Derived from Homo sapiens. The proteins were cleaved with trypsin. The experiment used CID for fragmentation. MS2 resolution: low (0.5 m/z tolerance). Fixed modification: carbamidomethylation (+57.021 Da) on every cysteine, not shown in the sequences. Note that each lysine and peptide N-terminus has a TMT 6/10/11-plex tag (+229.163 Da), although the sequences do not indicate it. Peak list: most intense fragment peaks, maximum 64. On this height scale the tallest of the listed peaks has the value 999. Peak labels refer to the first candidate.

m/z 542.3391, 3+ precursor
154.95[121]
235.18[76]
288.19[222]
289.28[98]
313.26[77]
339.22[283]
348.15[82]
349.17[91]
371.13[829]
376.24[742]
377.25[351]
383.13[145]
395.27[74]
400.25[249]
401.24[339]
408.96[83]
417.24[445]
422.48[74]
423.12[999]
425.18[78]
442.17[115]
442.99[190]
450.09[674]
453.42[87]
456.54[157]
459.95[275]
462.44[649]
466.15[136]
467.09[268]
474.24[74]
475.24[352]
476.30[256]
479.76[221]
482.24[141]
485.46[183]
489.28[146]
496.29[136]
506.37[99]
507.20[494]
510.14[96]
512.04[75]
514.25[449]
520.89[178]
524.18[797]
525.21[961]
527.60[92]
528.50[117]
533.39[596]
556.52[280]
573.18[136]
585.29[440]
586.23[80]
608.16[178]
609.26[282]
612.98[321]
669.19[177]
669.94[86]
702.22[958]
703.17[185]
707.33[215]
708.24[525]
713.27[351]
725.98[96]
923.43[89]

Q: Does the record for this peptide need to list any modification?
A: None to report.

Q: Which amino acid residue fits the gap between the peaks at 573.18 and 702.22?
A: Observed 129.04, residue mass 129.04, matched to glutamate (E).

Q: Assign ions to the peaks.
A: 288.19 (y2+), 383.13 (y3-H2O+), 401.24 (y3+), 462.44 (y8++), 474.24 (b2+), 496.29 (y4-H2O+), 514.25 (y4+), 520.89 (b7++), 556.52 (b8++), 573.18 (b3+), 585.29 (y5+), 586.23 (y5+ isotope), 612.98 (b9++), 702.22 (b4+), 703.17 (b4+ isotope), 713.27 (y6+), 725.98 (b11++), 923.43 (y8+)

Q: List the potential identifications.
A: LMVEPLQAILIR
How sure: 99%

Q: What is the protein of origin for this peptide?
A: Cullin-2 (CUL2, Q13617), residues 150 to 161.

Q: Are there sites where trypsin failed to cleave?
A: The peptide contains none.